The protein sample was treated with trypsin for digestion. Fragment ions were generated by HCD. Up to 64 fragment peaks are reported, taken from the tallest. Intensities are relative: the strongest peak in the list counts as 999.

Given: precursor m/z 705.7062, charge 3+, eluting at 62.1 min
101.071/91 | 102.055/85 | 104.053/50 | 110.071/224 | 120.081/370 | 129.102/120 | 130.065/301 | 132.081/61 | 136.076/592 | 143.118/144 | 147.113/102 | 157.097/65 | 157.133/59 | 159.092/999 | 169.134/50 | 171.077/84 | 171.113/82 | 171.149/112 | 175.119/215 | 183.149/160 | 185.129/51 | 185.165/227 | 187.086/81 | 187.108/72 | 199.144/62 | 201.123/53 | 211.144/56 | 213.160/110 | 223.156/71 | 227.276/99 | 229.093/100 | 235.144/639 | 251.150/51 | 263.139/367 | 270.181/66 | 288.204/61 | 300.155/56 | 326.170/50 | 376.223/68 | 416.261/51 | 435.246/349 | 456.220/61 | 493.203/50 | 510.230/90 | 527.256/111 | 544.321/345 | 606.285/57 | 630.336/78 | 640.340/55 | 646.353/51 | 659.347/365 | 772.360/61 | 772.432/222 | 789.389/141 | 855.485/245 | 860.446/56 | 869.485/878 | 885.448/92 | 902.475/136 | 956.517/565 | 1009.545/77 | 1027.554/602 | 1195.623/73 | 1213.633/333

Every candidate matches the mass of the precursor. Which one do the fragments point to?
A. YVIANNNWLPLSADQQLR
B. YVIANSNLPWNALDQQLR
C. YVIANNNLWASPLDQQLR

The answer is C, YVIANNNLWASPLDQQLR. Match counts for b and y ions: 9 for A, 8 for B and 15 for C.

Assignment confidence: confident
Annotation:
m/z 101.07: imm Q
m/z 136.08: imm Y
m/z 157.13: internal-IA-CO
m/z 159.09: imm W
m/z 175.12: y1+
m/z 183.15: internal-PL-CO
m/z 185.13: internal-IA
m/z 185.17: internal-VI-CO
m/z 211.14: internal-PL
m/z 213.16: internal-VI
m/z 229.09: internal-NN
m/z 235.14: a2+
m/z 263.14: b2+
m/z 288.20: y2+
m/z 326.17: internal-PLD
m/z 376.22: b3+
m/z 416.26: y3+
m/z 435.25: y7++
m/z 456.22: internal-NNNL
m/z 544.32: y4+
m/z 659.35: y5+
m/z 772.36: b7-NH3+
m/z 772.43: y6+
m/z 789.39: b7+
m/z 869.49: y7+
m/z 885.45: b8-NH3+
m/z 902.48: b8+
m/z 956.52: y8+
m/z 1009.55: y9-H2O+
m/z 1027.55: y9+
m/z 1195.62: y10-H2O+
m/z 1213.63: y10+